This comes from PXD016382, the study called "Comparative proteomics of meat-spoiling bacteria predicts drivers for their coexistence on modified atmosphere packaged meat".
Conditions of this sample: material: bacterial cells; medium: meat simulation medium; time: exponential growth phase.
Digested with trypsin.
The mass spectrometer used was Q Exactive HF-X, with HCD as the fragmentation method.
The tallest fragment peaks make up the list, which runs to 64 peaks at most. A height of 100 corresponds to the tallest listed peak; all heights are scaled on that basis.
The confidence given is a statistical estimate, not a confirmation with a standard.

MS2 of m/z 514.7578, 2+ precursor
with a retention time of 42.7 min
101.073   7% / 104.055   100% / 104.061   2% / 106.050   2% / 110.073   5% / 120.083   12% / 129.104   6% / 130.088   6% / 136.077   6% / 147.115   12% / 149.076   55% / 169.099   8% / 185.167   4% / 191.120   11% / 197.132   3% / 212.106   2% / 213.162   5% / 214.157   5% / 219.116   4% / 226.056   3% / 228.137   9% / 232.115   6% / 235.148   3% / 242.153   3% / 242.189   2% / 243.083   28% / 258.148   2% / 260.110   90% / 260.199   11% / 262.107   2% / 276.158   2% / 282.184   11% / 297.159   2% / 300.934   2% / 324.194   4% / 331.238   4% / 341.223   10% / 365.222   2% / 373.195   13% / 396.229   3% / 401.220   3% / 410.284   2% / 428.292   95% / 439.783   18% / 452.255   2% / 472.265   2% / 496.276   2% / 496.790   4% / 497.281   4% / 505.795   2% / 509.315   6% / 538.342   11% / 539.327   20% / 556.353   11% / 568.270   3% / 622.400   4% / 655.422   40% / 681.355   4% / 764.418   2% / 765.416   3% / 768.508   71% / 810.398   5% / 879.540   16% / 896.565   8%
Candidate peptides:
  AFELYEEK (0.90)
Calculated monoisotopic mass: 1027.4862 Da | Bonds covered: 5 of 7 | Stretches of unproven order: A1-F2, Y5-E6
Marked peaks: 120.08 -> immonium F; 147.12 -> y1+; 191.12 -> a2+; 129.10 -> y1-H2O+; 136.08 -> immonium Y; 130.09 -> y1-NH3+; 810.40 -> y6+; 219.12 -> b2+; 681.36 -> y5+; 568.27 -> y4+; 276.16 -> y2+; 258.15 -> y2-H2O+
Likely also present: MQIVQPALK/2 at m/z 514.31, with 260.11 -> b2+; 260.20 -> y2+; 331.24 -> y3+; 373.20 -> b3+; 428.29 -> y4+; 472.27 -> b4+; 556.35 -> y5+; 655.42 -> y6+; 768.51 -> y7+; 896.57 -> y8+